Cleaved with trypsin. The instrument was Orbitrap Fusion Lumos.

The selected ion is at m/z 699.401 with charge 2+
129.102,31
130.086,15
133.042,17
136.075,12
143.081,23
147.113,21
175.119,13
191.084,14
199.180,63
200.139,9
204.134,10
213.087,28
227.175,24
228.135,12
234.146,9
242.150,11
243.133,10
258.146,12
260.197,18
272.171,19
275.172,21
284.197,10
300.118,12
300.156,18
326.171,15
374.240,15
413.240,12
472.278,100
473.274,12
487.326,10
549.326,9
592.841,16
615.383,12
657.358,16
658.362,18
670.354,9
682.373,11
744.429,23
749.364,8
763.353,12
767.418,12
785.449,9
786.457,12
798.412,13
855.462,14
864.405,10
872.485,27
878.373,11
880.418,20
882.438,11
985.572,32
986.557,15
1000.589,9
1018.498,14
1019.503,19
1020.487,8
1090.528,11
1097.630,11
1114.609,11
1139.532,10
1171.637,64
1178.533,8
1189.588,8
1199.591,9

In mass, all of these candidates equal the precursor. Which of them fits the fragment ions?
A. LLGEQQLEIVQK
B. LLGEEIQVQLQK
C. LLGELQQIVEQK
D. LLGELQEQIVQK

D - LLGELQEQIVQK. Series b and y, matched ions: 10 for A, 9 for B, 10 for C and 13 for D.

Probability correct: 99%
Fragment matches: y1-H2O 129.102; y1-NH3 130.086; y1 147.113; a2 199.180; b2 227.175; y2-NH3 258.146; y2 275.172; b3 284.197; internal-LGE 300.156; y3 374.240; b4 413.240; y4 487.326; y5 615.383; y6 744.429; y7-NH3 855.462; y7 872.485; y8 985.572; y9 1114.609; y10 1171.637